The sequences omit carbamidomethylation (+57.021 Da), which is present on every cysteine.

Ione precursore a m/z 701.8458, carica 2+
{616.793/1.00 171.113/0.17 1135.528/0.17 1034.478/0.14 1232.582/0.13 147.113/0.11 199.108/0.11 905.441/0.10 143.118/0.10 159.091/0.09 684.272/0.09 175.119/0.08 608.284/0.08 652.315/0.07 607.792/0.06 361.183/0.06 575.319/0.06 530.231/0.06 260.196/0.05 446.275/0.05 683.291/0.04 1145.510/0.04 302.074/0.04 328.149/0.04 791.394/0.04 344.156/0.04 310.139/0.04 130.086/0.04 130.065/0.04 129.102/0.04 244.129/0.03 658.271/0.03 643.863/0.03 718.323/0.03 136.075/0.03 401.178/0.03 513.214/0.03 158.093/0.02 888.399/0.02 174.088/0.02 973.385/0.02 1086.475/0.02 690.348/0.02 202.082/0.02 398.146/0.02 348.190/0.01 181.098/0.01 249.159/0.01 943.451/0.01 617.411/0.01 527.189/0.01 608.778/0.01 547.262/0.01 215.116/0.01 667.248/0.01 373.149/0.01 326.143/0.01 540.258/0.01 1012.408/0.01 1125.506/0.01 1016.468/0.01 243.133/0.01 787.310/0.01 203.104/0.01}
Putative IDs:
#1 VAPTENTDEWIK: confident, 99%
Mods: none | Molecular formula: C62H95N15O22 | Mass error: -0.4 ppm | Species: Liquorilactobacillus hordei | Neutral mass: 1401.677 Da
Peak identities: 129.10: y1-H2O | 130.09: y1-NH3 | 143.12: a2 | 147.11: y1 | 159.09: Imm-W | 171.11: b2 | 181.10: internal PT-H2O | 199.11: internal PT | 260.20: y2 | 310.14: internal PTE-H2O | 328.15: internal PTE | 446.28: y3 | 575.32: y4 | 607.79: y10-H2O(2+) | 608.28: y10-NH3(2+) | 616.79: y10(2+) | 652.32: y11(2+) | 658.27: internal PTENTD | 690.35: y5 | 791.39: y6 | 905.44: y7 | 1016.47: y8-H2O | 1034.48: y8 | 1135.53: y9 | 1232.58: y10

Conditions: Protease: trypsin. Instrument and fragmentation method: Q Exactive HF, HCD.